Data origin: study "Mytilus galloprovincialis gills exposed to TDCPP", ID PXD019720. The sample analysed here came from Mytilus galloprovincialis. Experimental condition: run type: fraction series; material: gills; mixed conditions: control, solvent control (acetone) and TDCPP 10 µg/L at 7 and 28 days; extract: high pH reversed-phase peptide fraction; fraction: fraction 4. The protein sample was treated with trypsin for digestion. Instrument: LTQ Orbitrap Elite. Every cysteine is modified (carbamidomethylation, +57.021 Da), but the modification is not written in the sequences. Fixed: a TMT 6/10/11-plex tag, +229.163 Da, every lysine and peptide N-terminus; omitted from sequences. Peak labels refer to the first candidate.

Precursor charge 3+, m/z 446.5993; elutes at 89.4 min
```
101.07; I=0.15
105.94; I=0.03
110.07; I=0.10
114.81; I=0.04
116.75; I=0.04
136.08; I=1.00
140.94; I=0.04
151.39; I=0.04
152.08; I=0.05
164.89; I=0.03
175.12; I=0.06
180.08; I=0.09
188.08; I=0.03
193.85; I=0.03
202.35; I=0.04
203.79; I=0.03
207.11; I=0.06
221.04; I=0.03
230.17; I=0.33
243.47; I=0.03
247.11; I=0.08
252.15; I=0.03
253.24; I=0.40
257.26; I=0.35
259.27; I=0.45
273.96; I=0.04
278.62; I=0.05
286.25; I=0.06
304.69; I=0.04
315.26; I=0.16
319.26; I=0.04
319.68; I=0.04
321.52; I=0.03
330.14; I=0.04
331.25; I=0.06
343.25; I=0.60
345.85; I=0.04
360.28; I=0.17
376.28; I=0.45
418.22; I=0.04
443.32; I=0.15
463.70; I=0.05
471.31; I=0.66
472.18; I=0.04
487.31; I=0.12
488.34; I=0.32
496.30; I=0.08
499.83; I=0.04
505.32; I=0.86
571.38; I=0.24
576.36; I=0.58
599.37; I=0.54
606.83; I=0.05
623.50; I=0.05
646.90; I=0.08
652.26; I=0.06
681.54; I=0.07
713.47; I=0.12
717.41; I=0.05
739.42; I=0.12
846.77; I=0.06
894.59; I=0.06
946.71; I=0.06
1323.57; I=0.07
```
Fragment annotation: [(376.28, "y1 +K"), (505.32, "y2 +E"), (576.36, "y3 +A"), (739.42, "y4 +Y"), (343.25, "b1 +L"), (471.31, "b2 +Q"), (599.37, "b3 +Q"), (487.31, "y2-H2O"), (315.26, "a1"), (443.32, "a2"), (571.38, "a3"), (101.07, "imm. Q"), (136.08, "imm. Y"), (230.17, "intact tag")]
ID: LQQYAEK
Assignment confidence: 0.98
Next best: nothing close
Modified residues: only the fixed ones | Elemental formula: C55[13C]8H102N12[15N]2O17 | Mass error: +0.3 ppm | Cleavages seen: 6 of 6 | From protein: Elongation factor 1-beta (MGAL_10B089654, A0A8B6H785) | Species: Mytilus galloprovincialis | Order not fixed by the main ion series: none